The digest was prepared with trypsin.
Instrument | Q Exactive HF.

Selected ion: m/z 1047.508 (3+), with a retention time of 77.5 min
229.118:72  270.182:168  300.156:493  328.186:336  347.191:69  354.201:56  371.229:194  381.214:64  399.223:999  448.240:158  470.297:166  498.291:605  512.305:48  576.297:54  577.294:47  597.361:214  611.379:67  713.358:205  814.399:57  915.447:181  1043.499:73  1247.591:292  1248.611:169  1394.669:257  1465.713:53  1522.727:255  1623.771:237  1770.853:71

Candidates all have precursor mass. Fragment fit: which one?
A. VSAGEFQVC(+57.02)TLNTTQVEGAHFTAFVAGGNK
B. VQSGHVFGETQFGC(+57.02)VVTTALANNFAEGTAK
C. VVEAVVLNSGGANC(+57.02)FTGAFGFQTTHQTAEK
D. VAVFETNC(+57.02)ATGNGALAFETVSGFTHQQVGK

C

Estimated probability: 0.99
Ions assigned: 347.191 -> y3, 448.240 -> y4, 576.297 -> y5, 713.358 -> y6, 814.399 -> y7, 915.447 -> y8, 1043.499 -> y9, 1247.591 -> y11, 1394.669 -> y12, 1465.713 -> y13, 1522.727 -> y14, 1623.771 -> y15, 1770.853 -> y16, 328.186 -> b3, 399.223 -> b4, 498.291 -> b5, 597.361 -> b6, 381.214 -> b4-H2O, 371.229 -> a4, 470.297 -> a5, 229.118 -> int(VE), 270.182 -> int(AVV), 300.156 -> int(VEA)